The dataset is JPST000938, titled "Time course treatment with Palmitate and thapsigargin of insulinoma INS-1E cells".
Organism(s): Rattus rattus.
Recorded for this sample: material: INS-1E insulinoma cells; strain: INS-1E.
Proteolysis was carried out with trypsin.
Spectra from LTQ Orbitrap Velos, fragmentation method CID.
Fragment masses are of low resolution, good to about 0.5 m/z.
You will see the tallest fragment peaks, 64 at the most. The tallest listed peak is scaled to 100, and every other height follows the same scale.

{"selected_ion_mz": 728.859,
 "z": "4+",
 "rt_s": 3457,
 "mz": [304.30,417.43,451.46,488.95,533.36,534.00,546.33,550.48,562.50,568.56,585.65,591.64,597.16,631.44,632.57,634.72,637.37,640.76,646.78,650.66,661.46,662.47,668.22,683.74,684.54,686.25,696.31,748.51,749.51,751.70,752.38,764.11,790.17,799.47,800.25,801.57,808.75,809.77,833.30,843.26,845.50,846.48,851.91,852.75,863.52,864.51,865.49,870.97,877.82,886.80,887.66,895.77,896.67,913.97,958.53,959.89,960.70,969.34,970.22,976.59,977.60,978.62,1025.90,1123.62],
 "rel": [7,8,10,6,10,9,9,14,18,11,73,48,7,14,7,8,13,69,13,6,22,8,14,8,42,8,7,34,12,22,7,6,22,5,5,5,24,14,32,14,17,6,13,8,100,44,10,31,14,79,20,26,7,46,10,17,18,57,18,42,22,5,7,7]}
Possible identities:
1) (itraq8)-VGHVTERTDASSASSFLDSDELER, 99%
Mods: an iTRAQ 8-plex tag on the N-terminus
Molecular formula: C114[13C]7H194N35[15N]O47
Monoisotopic mass: 2911.4102 Da
Protein: RNA-binding protein 39 (Rbm39, Q5BJP4)
Location: 323-346
Measured neutral mass: 2911.407 Da
Order taken from the database: V1-D9, S11-A13, E23-R24
Peak identities: y2 at 304.30; y3 at 417.43; y8++ at 488.95; y4 at 546.33; b14+++ at 568.56; b16+++ at 646.78; b9++ at 650.66; y5 at 661.46; y5 iso1 at 662.47; b10++ at 686.25; y6 at 748.51; y6 iso1 at 749.51; b19+++ at 751.70; b20+++ at 790.17; b13++ at 808.75; b14-H2O++ at 843.26; y7-H2O at 845.50; b14++ at 851.91; y7 at 863.52; y7 iso1 at 864.51; b15-H2O++ at 886.80; b15++ at 895.77; y8-H2O at 958.53; b16++ at 969.34; y8 at 976.59; y8 iso1 at 977.60; b17++ at 1025.90; y9 at 1123.62